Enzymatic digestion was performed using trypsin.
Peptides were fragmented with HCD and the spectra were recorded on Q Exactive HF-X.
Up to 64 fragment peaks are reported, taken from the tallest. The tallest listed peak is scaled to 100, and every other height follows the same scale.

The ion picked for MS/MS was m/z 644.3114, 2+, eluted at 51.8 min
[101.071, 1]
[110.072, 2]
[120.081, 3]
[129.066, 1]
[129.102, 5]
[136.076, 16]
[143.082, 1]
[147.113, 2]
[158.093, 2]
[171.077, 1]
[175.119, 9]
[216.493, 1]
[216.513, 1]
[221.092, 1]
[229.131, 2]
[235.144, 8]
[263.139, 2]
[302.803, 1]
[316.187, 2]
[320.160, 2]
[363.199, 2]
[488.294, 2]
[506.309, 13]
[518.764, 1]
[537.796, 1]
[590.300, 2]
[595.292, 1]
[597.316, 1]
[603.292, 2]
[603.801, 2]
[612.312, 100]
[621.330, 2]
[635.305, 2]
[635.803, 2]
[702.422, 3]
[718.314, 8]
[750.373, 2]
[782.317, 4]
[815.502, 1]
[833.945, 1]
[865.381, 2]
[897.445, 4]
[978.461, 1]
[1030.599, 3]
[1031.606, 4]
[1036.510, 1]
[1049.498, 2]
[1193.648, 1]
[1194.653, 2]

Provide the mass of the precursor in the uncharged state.
Result 1286.608 Da; calc: (m/z − 1.00728) × 2.

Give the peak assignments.
y1 +R 175.12
y4 +FLA 506.31
y5 +D 621.33
y6 +E 750.37
y7 +F 897.45
b6 782.32
y1-NH3 158.09
y2-NH3 229.13
y8-NH3 1036.51
y8-NH3²⁺ 518.76
b2-CH4SO 171.08
b5-CH4SO 603.29
b6-CH4SO 718.31
b7-CH4SO 865.38
b8-CH4SO 978.46
b9-CH4SO 1049.50
precursor-CH4SO²⁺ 612.31
precursor-H2O²⁺ 635.31
precursor-NH3²⁺ 635.80
imm. F 120.08

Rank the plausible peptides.
SM[Oxidation]RFEDFLAR
Match confidence: almost certain, 99%
Likely also present: VYGAGSSLYGGTITINARK, 3+, precursor 643.35. Ions: y1 147.11, b2 263.14, b3 320.16, y4 488.29, y6 702.42, y10 1030.60